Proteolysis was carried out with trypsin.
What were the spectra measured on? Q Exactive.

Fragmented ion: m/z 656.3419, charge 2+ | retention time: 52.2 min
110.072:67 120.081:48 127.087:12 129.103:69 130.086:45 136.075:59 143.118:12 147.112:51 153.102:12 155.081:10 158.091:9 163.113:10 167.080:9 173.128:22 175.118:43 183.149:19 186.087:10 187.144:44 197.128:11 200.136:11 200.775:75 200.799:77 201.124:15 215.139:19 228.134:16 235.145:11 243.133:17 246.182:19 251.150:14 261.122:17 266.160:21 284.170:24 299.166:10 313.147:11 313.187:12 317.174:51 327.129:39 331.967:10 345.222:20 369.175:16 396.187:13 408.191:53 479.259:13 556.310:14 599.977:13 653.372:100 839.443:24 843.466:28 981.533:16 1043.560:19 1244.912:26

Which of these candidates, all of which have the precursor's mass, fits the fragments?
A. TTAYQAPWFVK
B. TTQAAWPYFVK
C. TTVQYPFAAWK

B fits best.

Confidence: firm, 99%
Marked peaks: 653.372: y5, 129.103: y1-H2O, 136.075: Imm-Y, 408.191: int(PYF), 147.112: y1, 120.081: Imm-F, 130.086: y1-NH3, 839.443: y6, 246.182: y2, 981.533: y8, 556.310: y4, 313.147: b3-H2O